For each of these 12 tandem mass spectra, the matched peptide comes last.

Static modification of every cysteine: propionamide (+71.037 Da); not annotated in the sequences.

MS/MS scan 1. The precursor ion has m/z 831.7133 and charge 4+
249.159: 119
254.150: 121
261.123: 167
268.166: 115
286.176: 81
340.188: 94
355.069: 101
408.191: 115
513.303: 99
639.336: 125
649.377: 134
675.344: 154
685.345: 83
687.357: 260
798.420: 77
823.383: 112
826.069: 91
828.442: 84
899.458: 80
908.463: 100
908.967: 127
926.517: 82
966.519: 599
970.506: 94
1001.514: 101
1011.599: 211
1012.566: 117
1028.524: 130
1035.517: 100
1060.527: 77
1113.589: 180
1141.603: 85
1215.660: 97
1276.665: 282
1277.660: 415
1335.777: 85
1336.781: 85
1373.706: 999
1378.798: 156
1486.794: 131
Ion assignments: y11 1373.706, y8 966.519, y10 iso1 1277.660, y10 1276.665, y11++ 687.357, y9 1113.589, PY internal 261.123, y12 1486.794, IAT-H2O internal 268.166, PYF internal 408.191, b5 513.303, y17-NH3++ 970.506, y5 685.345, IAT internal 286.176, y6 798.420
Match: AKELAVSALGAIATAAQASLLPYFPAIMEHLR, good, 90%
Monoisotopic mass: 3322.8112 Da | Explained intensity: 57% | Source protein: Importin-4 (IPO4, Q8TEX9) | Taxon: Homo sapiens

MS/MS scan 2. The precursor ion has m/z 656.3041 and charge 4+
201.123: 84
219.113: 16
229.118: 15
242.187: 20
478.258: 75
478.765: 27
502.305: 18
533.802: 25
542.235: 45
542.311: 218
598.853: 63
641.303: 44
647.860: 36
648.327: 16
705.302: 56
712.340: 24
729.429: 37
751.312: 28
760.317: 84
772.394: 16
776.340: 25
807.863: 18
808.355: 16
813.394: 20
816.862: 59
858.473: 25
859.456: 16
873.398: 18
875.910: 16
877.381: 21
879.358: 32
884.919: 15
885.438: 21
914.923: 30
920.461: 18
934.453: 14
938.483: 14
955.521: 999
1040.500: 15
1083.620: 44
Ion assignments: b13++ 760.317, b14++ 816.862, y5 705.302, y4 542.235, y5-CH4SO 641.303, b7 879.358, b16-H2O++ 914.923, b13-H2O++ 751.312, y6 776.340, y6-CH4SO 712.340, y7 877.381, b15++ 873.398, b14-H2O++ 807.863, b14-NH3++ 808.355
Match: EDEDPHRPPTSEELLTAYGYM[Oxidation]R, good, 90%
Monoisotopic mass: 2621.1704 Da | Explained intensity: 21% | Source protein: Large subunit GTPase 1 homolog (LSG1, Q9H089) | Taxon: Homo sapiens

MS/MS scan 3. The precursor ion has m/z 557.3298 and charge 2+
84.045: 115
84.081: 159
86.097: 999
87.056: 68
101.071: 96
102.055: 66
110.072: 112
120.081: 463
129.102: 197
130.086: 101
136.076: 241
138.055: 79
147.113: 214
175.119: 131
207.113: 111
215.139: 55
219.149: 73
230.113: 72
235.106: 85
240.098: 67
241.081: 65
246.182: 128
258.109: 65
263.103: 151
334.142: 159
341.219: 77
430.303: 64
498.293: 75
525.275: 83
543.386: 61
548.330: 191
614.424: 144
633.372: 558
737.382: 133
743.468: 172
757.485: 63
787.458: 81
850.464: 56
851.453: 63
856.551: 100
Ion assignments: imm. L/I 86.097, y1 147.113, y1-H2O 129.102, prec-H2O++ 548.330, y7 743.468, imm. K-NH3 84.081, y6 614.424, b7-H2O 737.382, y2 246.182, imm. E-H2O 84.045, y1-NH3 130.086, y8 856.551, a1 101.071, a2 230.113, b2-H2O 240.098, imm. E 102.055, b2 258.109, b2-NH3 241.081, y4 430.303, b8-NH3 851.453, y5 543.386, b8-H2O 850.464
Match: QEIEALAIVK, firm, 99%
Monoisotopic mass: 1112.6441 Da | Explained intensity: 56% | Source protein: Isoform 3 of Kinesin-like protein KIF1B (KIF1B, O60333-3) | Taxon: Homo sapiens

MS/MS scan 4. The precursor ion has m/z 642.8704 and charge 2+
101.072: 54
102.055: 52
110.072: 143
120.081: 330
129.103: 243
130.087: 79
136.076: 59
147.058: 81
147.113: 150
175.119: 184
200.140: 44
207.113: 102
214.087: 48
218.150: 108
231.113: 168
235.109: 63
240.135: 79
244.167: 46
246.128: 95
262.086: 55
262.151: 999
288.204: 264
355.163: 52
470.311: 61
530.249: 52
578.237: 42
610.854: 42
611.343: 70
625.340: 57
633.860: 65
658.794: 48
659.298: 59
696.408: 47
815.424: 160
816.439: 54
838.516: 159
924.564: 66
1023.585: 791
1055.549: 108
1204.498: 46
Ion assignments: y2 262.151, b9 1023.585, y1 175.119, y7 815.424, prec-H2O++ 633.860, b4 470.311, imm. E 102.055, b6 696.408
Match: LSLRPELVDSR, good, 90%
Monoisotopic mass: 1283.7197 Da | Explained intensity: 43% | Source protein: Solute carrier family 25 member 44 (SLC25A44, Q96H78) | Taxon: Homo sapiens

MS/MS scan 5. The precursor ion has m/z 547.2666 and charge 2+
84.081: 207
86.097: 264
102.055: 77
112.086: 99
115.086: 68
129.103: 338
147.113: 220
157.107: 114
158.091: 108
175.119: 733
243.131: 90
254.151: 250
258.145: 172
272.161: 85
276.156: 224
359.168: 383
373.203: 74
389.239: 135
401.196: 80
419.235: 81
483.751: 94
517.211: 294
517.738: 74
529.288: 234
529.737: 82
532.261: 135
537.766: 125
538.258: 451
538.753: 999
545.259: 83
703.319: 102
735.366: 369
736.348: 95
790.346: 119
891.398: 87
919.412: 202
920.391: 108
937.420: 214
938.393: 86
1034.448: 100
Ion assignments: prec-NH3++ 538.753, y1 175.119, prec-H2O++ 538.258, b3 359.168, y7 735.366, y9 937.420, b9 919.412, VSA internal 258.145, y1-H2O 157.107, y9-NH3 920.391, y1-NH3 158.091, imm. R-NH3 112.086, imm. E 102.055
Match: RSDSVSASER, good, 90%
Monoisotopic mass: 1092.5160 Da | Explained intensity: 51% | Source protein: 17S U2 SnRNP complex component HTATSF1 (HTATSF1, O43719) | Taxon: Homo sapiens

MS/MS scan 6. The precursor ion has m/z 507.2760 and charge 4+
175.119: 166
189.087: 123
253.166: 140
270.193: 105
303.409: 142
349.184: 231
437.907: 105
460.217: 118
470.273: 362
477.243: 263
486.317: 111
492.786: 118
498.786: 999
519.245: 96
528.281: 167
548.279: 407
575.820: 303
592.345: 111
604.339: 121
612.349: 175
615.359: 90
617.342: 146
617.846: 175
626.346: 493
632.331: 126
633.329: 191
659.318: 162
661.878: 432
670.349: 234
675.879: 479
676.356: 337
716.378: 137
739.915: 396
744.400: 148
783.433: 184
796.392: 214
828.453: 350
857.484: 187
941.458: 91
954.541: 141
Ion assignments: b11++ 626.346, b12++ 675.879, y5 548.279, b13++ 739.915, b10++ 575.820, y4 477.243, y3 349.184, b11-H2O++ iso1 617.846, y1 175.119, y6-NH3 659.318, b11-H2O++ 617.342, b2-NH3 253.166, y4-NH3 460.217, b2 270.193
Match: LRPVSSRPQETVQAQSSR, good, 90%
Monoisotopic mass: 2025.0715 Da | Explained intensity: 39% | Source protein: Homologous recombination OB-fold protein (HROB, Q8N3J3) | Taxon: Homo sapiens

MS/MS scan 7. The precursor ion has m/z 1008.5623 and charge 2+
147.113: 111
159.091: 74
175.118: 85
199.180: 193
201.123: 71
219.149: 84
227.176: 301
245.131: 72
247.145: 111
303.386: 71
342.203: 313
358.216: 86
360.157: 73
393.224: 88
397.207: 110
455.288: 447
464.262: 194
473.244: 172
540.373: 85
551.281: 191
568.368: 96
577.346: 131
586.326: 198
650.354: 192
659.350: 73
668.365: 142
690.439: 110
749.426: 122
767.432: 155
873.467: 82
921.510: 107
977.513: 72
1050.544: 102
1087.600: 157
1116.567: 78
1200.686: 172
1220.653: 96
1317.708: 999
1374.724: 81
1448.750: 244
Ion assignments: y12 1317.708, b4 455.288, LLD internal 342.203, b2 227.176, y13 1448.750, a2 199.180, y5 650.354, y4 551.281, LDIM internal 473.244, y6 749.426, VF internal 247.145, y1 147.113, PGLE internal 397.207, y8 921.510, y9 1050.544, y11 1220.653, b5 568.368, a5 540.373, VF-CO internal 219.149, y12++ 659.350, DIM internal 360.157, IM internal 245.131
Match: LLLDIMPGLETAVVFQEK, firm, 98%
Monoisotopic mass: 2015.1013 Da | Explained intensity: 68% | Source protein: DDB1- and CUL4-associated factor 1 (DCAF1, Q9Y4B6) | Taxon: Homo sapiens

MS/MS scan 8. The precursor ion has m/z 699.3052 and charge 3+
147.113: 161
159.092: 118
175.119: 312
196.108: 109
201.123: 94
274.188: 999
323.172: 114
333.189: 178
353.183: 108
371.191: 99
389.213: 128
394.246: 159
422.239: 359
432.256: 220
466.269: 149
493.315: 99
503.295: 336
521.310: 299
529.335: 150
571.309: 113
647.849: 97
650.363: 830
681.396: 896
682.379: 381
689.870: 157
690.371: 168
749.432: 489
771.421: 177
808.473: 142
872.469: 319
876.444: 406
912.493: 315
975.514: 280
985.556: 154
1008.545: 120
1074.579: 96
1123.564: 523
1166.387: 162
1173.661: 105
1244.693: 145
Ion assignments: y6 650.363, y7 749.432, y5 503.295, y8 912.493, y1 175.119, y4 432.256, y3 333.189, b10-H2O 1166.387, b2 201.123
Match: VTM[Oxidation]NDEDM[Oxidation]DTYVFAVGTR, good, 90%
Monoisotopic mass: 2094.8874 Da | Explained intensity: 29% | Source protein: PAT complex subunit CCDC47 (CCDC47, Q96A33) | Taxon: Homo sapiens

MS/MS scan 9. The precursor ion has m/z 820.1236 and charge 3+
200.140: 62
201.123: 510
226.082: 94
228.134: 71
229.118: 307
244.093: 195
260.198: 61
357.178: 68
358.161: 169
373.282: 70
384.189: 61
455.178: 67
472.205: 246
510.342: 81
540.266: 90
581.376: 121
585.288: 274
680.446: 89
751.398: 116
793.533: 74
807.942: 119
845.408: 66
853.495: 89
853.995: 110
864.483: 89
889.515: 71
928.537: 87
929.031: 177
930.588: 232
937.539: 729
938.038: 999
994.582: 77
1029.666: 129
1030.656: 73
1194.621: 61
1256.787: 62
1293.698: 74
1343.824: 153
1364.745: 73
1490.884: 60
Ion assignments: y17++ iso1 938.038, y17++ 937.539, a2 201.123, b2 229.118, b5 585.288, b4 472.205, y8 930.588, EN internal 244.093, y17-NH3++ 929.031, b3 358.161, y12 1343.824, y9 1029.666, y5 581.376, y15++ iso1 853.995, EN-H2O internal 226.082, y15++ 853.495, y6 680.446, y17-H2O++ 928.537, y4 510.342, y7 793.533, NL internal 228.134, y3 373.282, LEN internal 357.178, b4-NH3 455.178, NL-CO internal 200.140, y11 1256.787, PATN internal 384.189, y2 260.198, y13 1490.884
Match: DLENLPATNFSNLVHLVAHLLK, firm, 99%
Monoisotopic mass: 2457.3380 Da | Explained intensity: 86% | Source protein: Nucleolar MIF4G domain-containing protein 1 (NOM1, Q5C9Z4) | Taxon: Homo sapiens

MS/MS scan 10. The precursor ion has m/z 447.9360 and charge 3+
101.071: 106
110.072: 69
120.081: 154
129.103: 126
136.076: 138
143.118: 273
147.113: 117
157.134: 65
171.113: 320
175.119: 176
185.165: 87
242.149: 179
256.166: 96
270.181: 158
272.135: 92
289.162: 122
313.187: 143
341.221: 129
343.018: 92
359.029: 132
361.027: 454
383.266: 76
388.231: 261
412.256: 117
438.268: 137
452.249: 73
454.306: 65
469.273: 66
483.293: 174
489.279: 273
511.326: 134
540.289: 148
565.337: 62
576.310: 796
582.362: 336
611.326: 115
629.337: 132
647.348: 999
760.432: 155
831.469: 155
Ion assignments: y6 647.348, y5 576.310, b6 582.362, b2 171.113, a2 143.118, y4 489.279, y3 388.231, LQ internal 242.149, y1 175.119, b3 270.181, y8 831.469, y7 760.432, LQA internal 313.187, b5 511.326, y6-H2O 629.337, VLQ internal 341.221, y2 289.162, AVLQ internal 412.256, imm. Q 101.071, ALA internal 256.166, y2-NH3 272.135, b4 383.266, b6-NH3 565.337
Match: VAVLQALASTVNR, firm, 99%
Monoisotopic mass: 1340.7776 Da | Explained intensity: 70% | Source protein: Small ribosomal subunit protein mS39 (PTCD3, Q96EY7) | Taxon: Homo sapiens

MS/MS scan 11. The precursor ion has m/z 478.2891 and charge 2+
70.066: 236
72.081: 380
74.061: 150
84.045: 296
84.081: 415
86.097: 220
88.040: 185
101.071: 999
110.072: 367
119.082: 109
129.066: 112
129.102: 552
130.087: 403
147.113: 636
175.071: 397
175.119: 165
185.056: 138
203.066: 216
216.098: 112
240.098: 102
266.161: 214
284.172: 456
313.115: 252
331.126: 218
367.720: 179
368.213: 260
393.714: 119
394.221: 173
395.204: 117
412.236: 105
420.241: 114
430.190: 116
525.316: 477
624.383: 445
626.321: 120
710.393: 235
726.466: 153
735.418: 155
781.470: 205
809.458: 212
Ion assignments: imm. Q 101.071, y1 147.113, y1-H2O 129.102, imm. K-NH3 84.081, y1-NH3 130.087, imm. V 72.081, imm. Q-NH3 84.045, imm. P 70.066, b7 710.393, b8 809.458, a8 781.470, y7 726.466, a1 74.061
Match: TQARPVGVK, good, 90%
Monoisotopic mass: 954.5611 Da | Explained intensity: 46% | Source protein: Activator of 90 kDa heat shock protein ATPase homolog 1 (AHSA1, O95433) | Taxon: Homo sapiens

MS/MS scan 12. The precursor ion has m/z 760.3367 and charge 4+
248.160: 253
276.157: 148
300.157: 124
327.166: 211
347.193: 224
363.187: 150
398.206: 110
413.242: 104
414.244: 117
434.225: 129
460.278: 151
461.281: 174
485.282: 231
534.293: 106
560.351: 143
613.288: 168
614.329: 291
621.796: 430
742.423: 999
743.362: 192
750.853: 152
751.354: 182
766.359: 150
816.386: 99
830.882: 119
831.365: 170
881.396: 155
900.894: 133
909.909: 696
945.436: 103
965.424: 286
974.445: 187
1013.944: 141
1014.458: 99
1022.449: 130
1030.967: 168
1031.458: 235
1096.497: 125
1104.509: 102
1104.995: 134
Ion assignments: y16++ 909.909, y17-NH3++ 965.424, b8 831.365, y18++ 1030.967, y15++ 881.396, y3 363.187, y13++ 766.359, y16-H2O++ 900.894, y18-NH3++ 1022.449, y14++ 830.882, y8 945.436, y19++ 1104.509, y7 816.386
Match: ISDEANSNFNQGTENEQSKETQSHESK, good, 90%
Monoisotopic mass: 3037.3133 Da | Explained intensity: 31% | Source protein: Protein ITPRID2 (ITPRID2, P28290) | Taxon: Homo sapiens

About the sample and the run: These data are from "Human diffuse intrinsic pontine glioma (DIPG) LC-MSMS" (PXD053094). The biological source of the sample is Homo sapiens. The study examines how H3.3K27M oncohistones drive CREB5/ID1 expression to sustain stem-like states in diffuse intrinsic pontine glioma cells, and how CREB5 cooperates with BRG1. Flag-tag immunoprecipitation coupled with mass spectrometry was used to identify interaction partners of a Flag-tagged bait, compared with an empty-vector control. Conditions of this sample: material: anti-Flag immunoprecipitate from whole-cell lysate; extract: Flag affinity pull-down, SDS-PAGE gel bands. The protein sample was treated with trypsin for digestion. Instrument: Q Exactive HF; fragmentation: HCD.